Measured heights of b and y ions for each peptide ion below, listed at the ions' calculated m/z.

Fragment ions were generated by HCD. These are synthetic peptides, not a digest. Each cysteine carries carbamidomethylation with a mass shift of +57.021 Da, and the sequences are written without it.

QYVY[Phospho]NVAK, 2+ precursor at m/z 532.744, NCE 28
674.291 (100) (y5)
387.183 (78) (y6++)
773.359 (73) (y6)
147.113 (27) (y1)
218.150 (26) (y2)
431.261 (17) (y4)
936.423 (11) (y7)
317.218 (7) (y3)
468.715 (6) (y7++)
292.129 (5) (b2)
918.376 (4) (b7)
391.198 (2) (b3)

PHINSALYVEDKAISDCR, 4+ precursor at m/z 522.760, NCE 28
678.317 (100) (y11++)
596.785 (87) (y10++)
620.315 (62) (b6)
547.251 (49) (y9++)
733.399 (48) (b7)
335.150 (36) (y2)
734.859 (35) (y12++)
537.209 (29) (y4)
721.330 (24) (y6)
549.278 (22) (b5)
482.729 (18) (y8++)
650.293 (18) (y5)
896.462 (13) (b8)
235.119 (9) (b2)
452.547 (9) (y11+++)
310.661 (8) (b6++)
719.870 (8) (b13++)
275.143 (6) (b5++)
462.246 (6) (b4)
1093.494 (6) (y9)
398.192 (5) (y10+++)
849.425 (5) (y7)
964.452 (5) (y8)
175.119 (4) (y1)
367.203 (4) (b7++)
450.177 (4) (y3)
348.203 (2) (b3)
425.216 (2) (y7++)
498.269 (2) (b9++)

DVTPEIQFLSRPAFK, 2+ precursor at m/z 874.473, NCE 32
716.901 (100) (y12++)
1432.795 (66) (y12)
1093.615 (61) (y9)
215.103 (57) (b2)
965.557 (51) (y8)
705.404 (32) (y6)
1206.699 (30) (y10)
818.488 (28) (y7)
767.425 (27) (y13++)
462.271 (23) (y4)
316.150 (21) (b3)
603.853 (13) (y10++)
294.181 (12) (y2)
618.372 (10) (y5)
1286.674 (9) (b11)
1335.742 (9) (y11)
147.113 (8) (y1)
668.375 (6) (y11++)
542.246 (5) (b5)
1533.842 (5) (y13)
547.311 (3) (y9++)
643.841 (3) (b11++)
655.330 (3) (b6)
365.218 (2) (y3)
783.388 (2) (b7)
816.959 (2) (y14++)
930.457 (2) (b8)